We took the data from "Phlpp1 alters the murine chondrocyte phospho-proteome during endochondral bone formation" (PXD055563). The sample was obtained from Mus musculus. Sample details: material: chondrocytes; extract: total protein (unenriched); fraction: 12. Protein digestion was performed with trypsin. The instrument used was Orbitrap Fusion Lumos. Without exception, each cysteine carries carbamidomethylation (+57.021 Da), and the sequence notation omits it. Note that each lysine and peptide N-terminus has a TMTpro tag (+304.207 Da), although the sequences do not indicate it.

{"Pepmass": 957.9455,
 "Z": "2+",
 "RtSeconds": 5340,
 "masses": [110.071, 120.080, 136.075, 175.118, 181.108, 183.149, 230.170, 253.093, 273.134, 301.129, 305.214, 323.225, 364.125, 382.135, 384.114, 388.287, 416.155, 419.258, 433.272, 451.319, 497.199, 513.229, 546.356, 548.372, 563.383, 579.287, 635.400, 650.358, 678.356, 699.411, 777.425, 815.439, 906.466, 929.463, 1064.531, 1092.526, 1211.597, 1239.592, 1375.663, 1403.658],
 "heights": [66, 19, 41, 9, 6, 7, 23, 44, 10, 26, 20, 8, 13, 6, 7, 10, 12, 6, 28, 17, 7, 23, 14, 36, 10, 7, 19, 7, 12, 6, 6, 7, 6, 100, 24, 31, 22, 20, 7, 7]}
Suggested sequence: QLH(+15.99)DDYFYHDEL
Confidence: 0.90
Modifications: oxidation on H3
Precursor error: +0.4 ppm
Explained intensity: 72%
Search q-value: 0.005
Source protein: Reticulocalbin-2 (Rcn2, Q8BP92)
Protein positions: 309-320
Order not shown by the fragments: H9-L12
Ion assignments: 929.463 is b5; 110.071 is immonium H; 253.093 is internal HD; 136.075 is immonium Y; 1092.526 is b6; 433.272 is b1; 301.129 is internal YH; 1064.531 is a6; 513.229 is y4; 1211.597 is a7; 1239.592 is b7; 305.214 is intact tag; 120.080 is immonium F; 546.356 is b2; 364.125 is internal HDE-H2O; 416.155 is internal YHD; 273.134 is internal YH-CO; 384.114 is internal H(+15.99)DD; 497.199 is internal LH(+15.99)DD; 382.135 is internal HDE; 699.411 is b3